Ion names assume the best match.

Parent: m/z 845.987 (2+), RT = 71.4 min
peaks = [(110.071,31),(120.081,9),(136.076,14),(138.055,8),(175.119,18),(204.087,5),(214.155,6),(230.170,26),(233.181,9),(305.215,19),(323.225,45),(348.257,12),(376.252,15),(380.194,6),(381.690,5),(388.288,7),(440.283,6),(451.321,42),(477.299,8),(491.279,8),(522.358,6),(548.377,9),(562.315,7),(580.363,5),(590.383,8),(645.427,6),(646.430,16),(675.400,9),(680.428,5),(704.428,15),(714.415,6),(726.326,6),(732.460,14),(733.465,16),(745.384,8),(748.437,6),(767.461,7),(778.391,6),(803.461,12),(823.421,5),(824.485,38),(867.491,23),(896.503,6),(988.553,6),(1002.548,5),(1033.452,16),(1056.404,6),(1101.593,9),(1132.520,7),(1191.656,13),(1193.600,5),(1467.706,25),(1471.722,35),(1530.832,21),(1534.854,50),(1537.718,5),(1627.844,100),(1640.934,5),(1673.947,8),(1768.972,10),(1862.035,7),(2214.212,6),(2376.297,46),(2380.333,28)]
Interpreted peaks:
451.321: y1 +K[+304.2071]
580.363: y2 +E
824.485: y4 +PF
1101.593: y6 +NY
376.252: b1 +[+304.2071]-A
477.299: b2 +T
590.383: b3 +I
704.428: b4 +N
867.491: b5 +Y
348.257: a1
120.081: imm F
136.076: imm Y
305.215: tag ion
Candidate: [+304.2071]-ATINYPFEK[+304.2071] (prob. 0.99)
PTMs: a TMTpro tag on the N-terminus and a TMTpro tag on K9
Calculated mass: 1689.9587 Da
Explained intensity: 23%
Bonds covered: 7 of 8
Organism: Rattus norvegicus
Precursor neutral mass: 1689.959 Da
Order not shown by the fragments: P6-F7

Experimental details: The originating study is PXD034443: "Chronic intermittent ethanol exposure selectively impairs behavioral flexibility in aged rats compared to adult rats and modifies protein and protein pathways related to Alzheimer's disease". Sample species: Rattus norvegicus. The peptides come from proteins digested with trypsin. Instrument used: Q Exactive HF.